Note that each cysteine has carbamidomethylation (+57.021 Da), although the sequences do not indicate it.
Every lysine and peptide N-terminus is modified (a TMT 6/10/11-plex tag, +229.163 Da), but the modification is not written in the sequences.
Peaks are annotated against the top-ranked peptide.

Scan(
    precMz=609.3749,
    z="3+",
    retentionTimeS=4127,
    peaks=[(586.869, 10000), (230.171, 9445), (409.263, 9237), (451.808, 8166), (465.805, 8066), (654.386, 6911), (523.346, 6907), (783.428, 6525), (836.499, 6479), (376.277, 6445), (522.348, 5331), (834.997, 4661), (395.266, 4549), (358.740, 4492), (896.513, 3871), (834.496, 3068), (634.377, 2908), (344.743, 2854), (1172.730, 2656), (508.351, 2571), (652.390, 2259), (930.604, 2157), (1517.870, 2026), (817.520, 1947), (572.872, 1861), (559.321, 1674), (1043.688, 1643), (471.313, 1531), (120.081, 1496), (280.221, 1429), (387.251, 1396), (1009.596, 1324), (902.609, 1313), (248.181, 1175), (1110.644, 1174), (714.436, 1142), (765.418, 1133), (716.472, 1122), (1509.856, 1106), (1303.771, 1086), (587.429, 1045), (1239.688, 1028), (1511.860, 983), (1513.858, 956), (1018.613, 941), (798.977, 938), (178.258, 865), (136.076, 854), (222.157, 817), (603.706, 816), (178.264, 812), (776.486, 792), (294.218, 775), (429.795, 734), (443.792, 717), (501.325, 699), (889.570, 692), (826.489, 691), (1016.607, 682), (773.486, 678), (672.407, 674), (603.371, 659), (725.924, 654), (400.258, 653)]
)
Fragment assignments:
m/z 120.081: imm. F
m/z 230.171: cleaved tag
m/z 294.218: b1 2+
m/z 358.740: b2 2+
m/z 376.277: y1
m/z 400.258: b3-H2O 2+
m/z 409.263: b3 2+
m/z 465.805: b4 2+
m/z 522.348: b5 2+
m/z 523.346: y2
m/z 586.869: b6 2+
m/z 587.429: b1
m/z 603.371: precursor-H2O 3+
m/z 603.706: precursor-H2O 3+ iso1
m/z 652.390: b7 2+
m/z 654.386: y3
m/z 716.472: b2
m/z 725.924: b8 2+
m/z 765.418: y4-H2O
m/z 783.428: y4
m/z 817.520: b3
m/z 896.513: y5
m/z 902.609: a4
m/z 930.604: b4
m/z 1009.596: y6
m/z 1043.688: b5
m/z 1110.644: y7
m/z 1172.730: b6
m/z 1239.688: y8
m/z 1303.771: b7
Interpretation: KETLLEMFK
ID confidence: 99%
Also possible: none
Modified residues: only the fixed ones; Elemental formula: C76[13C]12H147N14[15N]3O21S; Monoisotopic mass: 1825.0992 Da; Backbone bonds with an ion: 8 of 8; Protein: threonine--tRNA ligase (Tars1, G3HIQ0); Residues: 222-230; Taxon: Cricetulus griseus; Neutral mass: 1825.103 Da; Order taken from the database: none

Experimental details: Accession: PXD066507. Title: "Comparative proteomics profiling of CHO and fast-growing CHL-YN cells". In terms of species, the sample is from Cricetulus griseus. The study compares the proteomes of antibody-producing Chinese hamster lung (CHL-YN) cells, antibody-producing CHO-K1 cells and Chinese hamster lung tissue. The aim is to find which features of the fast-growing CHL-YN host come from the tissue and which are unique to the cell line. Biological triplicates of each group were TMT10plex-labelled, pooled and fractionated into 24 fractions, so each run holds all groups. The sample: tmt channels: CHO-K1-IgG cells, CHL-YN-IgG cells, lung tissue (triplicates); fraction: 24. Protein digestion was performed with trypsin. Spectra were acquired by HCD fragmentation; the instrument was Orbitrap Fusion Lumos.